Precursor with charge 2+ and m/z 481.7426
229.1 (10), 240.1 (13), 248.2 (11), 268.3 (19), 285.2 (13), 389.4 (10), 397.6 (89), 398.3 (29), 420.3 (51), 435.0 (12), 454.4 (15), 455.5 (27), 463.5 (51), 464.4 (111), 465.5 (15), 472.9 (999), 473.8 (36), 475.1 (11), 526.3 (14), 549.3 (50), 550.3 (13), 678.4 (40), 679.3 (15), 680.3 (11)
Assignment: QGVEETATK (99%)
Modified residues: none; Formula: C39H67N11O17; Cleavages seen: 4 of 8; Observed mass: 961.471 Da; Order taken from the database: Q1-V3, T6-A7, T8-K9
Marked peaks: [(248.2, "y(2)"), (420.3, "y(4)"), (549.3, "y(5)"), (678.4, "y(6)"), (472.9, "parent-H2O²⁺"), (550.3, "y(5) M+1"), (679.3, "y(6) M+1")]

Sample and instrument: The sample comes from Magallana gigas. Recorded for this sample: material: gill mitochondria; extract: phosphoprotein-enriched mitochondrial proteins. The digest was prepared with trypsin. Expect fragment mass errors of up to 0.5 m/z.